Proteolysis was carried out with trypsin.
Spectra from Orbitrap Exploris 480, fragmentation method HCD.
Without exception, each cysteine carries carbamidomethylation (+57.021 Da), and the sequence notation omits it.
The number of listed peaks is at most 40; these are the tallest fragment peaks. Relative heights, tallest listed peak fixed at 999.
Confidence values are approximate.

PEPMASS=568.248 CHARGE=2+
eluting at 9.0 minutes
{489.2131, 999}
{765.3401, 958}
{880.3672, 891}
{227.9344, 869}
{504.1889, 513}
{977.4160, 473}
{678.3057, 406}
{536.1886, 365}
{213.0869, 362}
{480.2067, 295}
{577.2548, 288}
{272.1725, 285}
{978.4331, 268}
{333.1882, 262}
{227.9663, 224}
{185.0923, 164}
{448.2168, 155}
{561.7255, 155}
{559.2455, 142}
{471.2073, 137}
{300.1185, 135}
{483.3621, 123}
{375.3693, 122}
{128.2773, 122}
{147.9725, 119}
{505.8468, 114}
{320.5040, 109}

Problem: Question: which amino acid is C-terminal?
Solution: It is arginine (R).

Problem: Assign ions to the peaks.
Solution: y3 at 333.19 | y4 at 448.22 | y5 at 577.25 | y6 at 678.31 | y7 at 765.34 | y8 at 880.37 | y9 at 977.42 | y9(2+) at 489.21 | y9-H2O(2+) at 480.21 | int. PD-CO at 185.09 | int. PD at 213.09 | int. PDS at 300.12

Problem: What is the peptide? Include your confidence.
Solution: GTPDSTEDASR (99%)

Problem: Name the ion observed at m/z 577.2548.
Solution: m/z 577.2548: y5, the last 5 residues (EDASR), charge 1+.

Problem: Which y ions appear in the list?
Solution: y3, y4, y5, y6, y7, y8 and y9.

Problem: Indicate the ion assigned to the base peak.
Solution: Peak at m/z 489.2131, assigned y9(2+): the last 9 residues (PDSTEDASR), charge 2+.